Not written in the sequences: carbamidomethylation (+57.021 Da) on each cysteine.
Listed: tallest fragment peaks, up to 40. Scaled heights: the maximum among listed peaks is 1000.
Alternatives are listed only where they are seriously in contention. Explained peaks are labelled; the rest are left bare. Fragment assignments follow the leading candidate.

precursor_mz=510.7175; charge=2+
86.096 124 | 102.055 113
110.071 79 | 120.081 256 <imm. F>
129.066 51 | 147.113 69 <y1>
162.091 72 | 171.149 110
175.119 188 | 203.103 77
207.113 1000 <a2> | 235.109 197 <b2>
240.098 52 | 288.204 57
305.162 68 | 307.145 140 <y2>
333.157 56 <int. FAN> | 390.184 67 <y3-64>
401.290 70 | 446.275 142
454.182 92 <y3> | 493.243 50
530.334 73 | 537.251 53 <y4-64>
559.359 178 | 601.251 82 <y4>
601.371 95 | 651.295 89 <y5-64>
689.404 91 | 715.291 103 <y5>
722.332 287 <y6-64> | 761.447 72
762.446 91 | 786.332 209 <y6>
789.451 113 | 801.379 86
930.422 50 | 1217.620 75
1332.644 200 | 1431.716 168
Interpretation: SFANFM(+15.99)CK [99%]
Elemental formula: C44H65N11O13S2; Theoretical neutral mass: 1019.4205 Da; Precursor mass error: -0.0 ppm; Intensity explained: 51%; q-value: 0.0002; From protein: Corepressor interacting with RBPJ 1 (CIR1, Q86X95); Location: 4-11; Organism: Homo sapiens; Order not shown by the fragments: S1-F2

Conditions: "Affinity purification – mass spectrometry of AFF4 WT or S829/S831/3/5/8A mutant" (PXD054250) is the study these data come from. Biological source: Homo sapiens. The enzyme used for digestion was trypsin. The instrument was Orbitrap Fusion Lumos. Where isotope peaks gave a fragment's charge, it was converted to its singly charged m/z.